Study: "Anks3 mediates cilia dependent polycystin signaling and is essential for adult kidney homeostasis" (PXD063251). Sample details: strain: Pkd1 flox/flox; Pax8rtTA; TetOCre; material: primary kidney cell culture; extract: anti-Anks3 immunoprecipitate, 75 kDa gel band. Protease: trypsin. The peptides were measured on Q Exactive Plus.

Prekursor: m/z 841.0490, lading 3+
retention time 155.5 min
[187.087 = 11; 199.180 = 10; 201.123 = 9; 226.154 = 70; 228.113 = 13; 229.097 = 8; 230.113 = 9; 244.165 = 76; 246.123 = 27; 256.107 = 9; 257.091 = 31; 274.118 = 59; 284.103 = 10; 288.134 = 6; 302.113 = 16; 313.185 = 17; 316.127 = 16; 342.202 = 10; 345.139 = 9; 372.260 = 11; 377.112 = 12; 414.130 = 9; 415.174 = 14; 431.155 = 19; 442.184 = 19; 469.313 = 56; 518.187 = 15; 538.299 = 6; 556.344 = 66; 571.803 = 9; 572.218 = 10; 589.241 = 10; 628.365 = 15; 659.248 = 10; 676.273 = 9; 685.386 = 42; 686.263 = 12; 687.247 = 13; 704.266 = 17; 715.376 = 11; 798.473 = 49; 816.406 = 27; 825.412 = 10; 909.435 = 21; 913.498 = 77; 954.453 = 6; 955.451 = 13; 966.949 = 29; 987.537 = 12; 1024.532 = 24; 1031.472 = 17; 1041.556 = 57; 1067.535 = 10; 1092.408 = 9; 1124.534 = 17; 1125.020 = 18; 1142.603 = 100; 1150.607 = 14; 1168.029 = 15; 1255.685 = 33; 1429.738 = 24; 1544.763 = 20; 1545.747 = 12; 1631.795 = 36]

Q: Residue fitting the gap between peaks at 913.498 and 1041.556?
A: Delta = 128.058; match: glutamine (Q) (residue mass 128.059).

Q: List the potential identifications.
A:
* WSWEDWSDC(pam)LTQDLESPKPK [0.90]

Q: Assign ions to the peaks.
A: 244.165: y2, 372.260: y3, 469.313: y4, 556.344: y5, 685.386: y6, 798.473: y7, 913.498: y8, 1041.556: y9, 1142.603: y10, 571.803: y10^2, 1255.685: y11, 1429.738: y12, 715.376: y12^2, 1544.763: y13, 1631.795: y14, 816.406: y14^2, 909.435: y15^2, 966.949: y16^2, 1031.472: y17^2, 1168.029: y19^2, 274.118: b2, 589.241: b4, 704.266: b5, 1092.408: b8, 226.154: y2-H2O, 1024.532: y9-NH3, 256.107: b2-H2O, 442.184: b3-H2O, 686.263: b5-H2O, 246.123: a2, 676.273: a5, 230.113: int(TQ), 288.134: int(WE-CO), 302.113: int(DW), 313.185: int(SPK), 316.127: int(WE), 345.139: int(TQD), 377.112: int(SDC(pam)), 431.155: int(WED), 518.187: int(SWED)

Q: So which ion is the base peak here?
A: m/z 1142.603 is due to y10, that is, the last 10 residues (TQDLESPKPK), charge 1+.

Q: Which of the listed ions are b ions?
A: b2, b4, b5 and b8.

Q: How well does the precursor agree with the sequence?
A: The error is -0.6 ppm relative to the theoretical m/z of 841.0495.